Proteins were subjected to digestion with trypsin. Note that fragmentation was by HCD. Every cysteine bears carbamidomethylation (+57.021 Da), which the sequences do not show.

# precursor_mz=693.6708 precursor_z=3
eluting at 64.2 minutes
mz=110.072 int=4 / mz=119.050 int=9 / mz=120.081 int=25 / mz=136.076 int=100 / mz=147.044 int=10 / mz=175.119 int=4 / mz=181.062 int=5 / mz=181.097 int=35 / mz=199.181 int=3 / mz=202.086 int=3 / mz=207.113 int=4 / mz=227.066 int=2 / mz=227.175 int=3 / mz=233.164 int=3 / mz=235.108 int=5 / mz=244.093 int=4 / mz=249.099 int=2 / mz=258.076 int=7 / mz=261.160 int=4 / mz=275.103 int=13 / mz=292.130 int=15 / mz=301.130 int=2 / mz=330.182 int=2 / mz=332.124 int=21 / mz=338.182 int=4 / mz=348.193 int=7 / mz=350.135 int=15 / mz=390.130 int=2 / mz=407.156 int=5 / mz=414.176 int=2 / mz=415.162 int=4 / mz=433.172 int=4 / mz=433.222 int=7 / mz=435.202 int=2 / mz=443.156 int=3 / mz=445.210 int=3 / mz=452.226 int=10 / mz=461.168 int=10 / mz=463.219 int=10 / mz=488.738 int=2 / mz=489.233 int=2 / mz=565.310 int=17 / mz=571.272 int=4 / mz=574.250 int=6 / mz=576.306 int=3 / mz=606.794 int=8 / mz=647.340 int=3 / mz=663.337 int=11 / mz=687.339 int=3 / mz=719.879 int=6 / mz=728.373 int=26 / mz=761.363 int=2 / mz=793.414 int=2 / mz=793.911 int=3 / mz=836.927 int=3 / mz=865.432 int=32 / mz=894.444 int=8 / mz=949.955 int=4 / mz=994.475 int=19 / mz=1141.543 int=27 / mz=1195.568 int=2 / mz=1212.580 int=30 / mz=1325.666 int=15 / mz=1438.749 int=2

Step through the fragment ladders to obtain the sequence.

Converting the precursor at m/z 693.6708 (3+) to neutral mass gives 2077.991 Da.

y-ion series, C-terminus onward, starting at 19.018 (water plus a proton):
y1 175.119: +156.101 = R
y2 338.182: +163.063 = Y
y3 452.226: +114.044 = N
y4 565.310: +113.084 = L/I
y5 728.373: +163.063 = Y
y6 865.432: +137.059 = H
y7 994.475: +129.043 = E
y8 1141.543: +147.068 = F
y9 1212.580: +71.037 = A
y10 1325.666: +113.086 = L/I
y11 1438.749: +113.083 = L/I
Between the last y ion and the whole peptide (MH+): 640.25 = an open gap

From a start of one proton (1.007), the b ions read from the N-terminal end:
b2 292.130: +291.123 = a gap that may be Q + Y (this step gives no order)
b3 407.156: +115.026 = D

Given the precursor mass, the b ion at 407.156 and the y ion at 1438.749 break bonds that are 234.10 apart: a gap that may be A + Y, or F + S, or H + P (this step gives no order)

Putting the steps together: [291.123 Da]D[234.10 Da]LLAFEHYLNYR. This is not a full sequence. Each L may be isoleucine.

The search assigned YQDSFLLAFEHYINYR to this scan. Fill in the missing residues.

The gap of 291.123 is YQ, calculated 291.122.
The gap of 234.10 is SF, calculated 234.100.
The whole peptide comes to 2077.990 Da, against 2077.991 measured.

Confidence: very strong
Explained peaks:
y1 175.119
y2 338.182
y3 452.226
y4 565.310
y5 728.373
y6 865.432
y6^2 433.222
y7 994.475
y8 1141.543
y8^2 571.272
y9 1212.580
y9^2 606.794
y10 1325.666
y10^2 663.337
y11 1438.749
y11^2 719.879
y12^2 793.414
y13^2 836.927
y14^2 894.444
b2 292.130
b3 407.156
y3-NH3 435.202
y7-H2O^2 488.738
y15-NH3^2 949.955
b2-NH3 275.103
b3-NH3 390.130
int(LL-CO) 199.181
int(SF-CO) 207.113
int(LL) 227.175
int(FL-CO) 233.164
int(SF) 235.108
int(QD) 244.093
int(FL) 261.160
int(HY) 301.130
int(SFL-H2O) 330.182
int(DSF-H2O) 332.124
int(SFL) 348.193
int(DSF) 350.135
int(FEH) 414.176
int(DSFL) 463.219
H immonium 110.072
F immonium 120.081
Y immonium 136.076
y12^2 M+1 793.911